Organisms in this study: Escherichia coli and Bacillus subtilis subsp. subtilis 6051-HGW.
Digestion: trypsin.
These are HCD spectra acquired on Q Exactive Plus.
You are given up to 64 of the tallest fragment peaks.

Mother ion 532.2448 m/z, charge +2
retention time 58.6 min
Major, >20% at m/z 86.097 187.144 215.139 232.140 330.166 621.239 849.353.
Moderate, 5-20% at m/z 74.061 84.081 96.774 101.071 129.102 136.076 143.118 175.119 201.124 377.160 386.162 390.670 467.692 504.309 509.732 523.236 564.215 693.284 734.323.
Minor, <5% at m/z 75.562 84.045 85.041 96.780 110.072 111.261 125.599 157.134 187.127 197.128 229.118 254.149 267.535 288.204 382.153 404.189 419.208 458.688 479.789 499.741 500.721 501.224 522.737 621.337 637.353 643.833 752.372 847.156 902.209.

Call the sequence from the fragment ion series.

Neutral mass 1062.475 Da (precursor m/z 532.2448, 2+).

Beginning at water plus a proton (19.018), read the y ions from the C-terminus:
y1 175.119: +156.101 = R
y2 232.140: +57.021 = G
y4 404.189: +172.049 = a gap, perhaps D + G
y5 564.215: +160.026 = C(+57.02)
y6 621.239: +57.024 = G
y7 734.323: +113.084 = L/I
y8 849.353: +115.030 = D
Remainder from the last y ion to MH+: 214.13 = a gap, perhaps L/I + T

Series: b; read from: N-terminus; start: a proton (1.007):
b2 215.139: +214.132 = a gap, perhaps L/I + T
b3 330.166: +115.027 = D

Putting the steps together: [214.132 Da]DLGC(cam)[172.049 Da]GR. This is not a full sequence. I and L are not distinguished.

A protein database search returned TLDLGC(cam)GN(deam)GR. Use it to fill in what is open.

- TL: calculated 214.132, observed 214.132
- GN(deam): calculated 172.048, observed 172.049
Its calculated mass is 1062.476 Da, and the precursor gives 1062.475.

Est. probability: 0.98
Labelled peaks: y(1) (175.119); y(2) (232.140); y(4) (404.189); y(5) (564.215); y(6) (621.239); y(7) (734.323); y(8) (849.353); b(2) (215.139); b(3) (330.166); b(2)-18 (197.128); a(1) (74.061); a(2) (187.144); precursor-18^2+ (523.236); internal LD-28 (201.124); internal LD (229.118); imm(L/I) (86.097)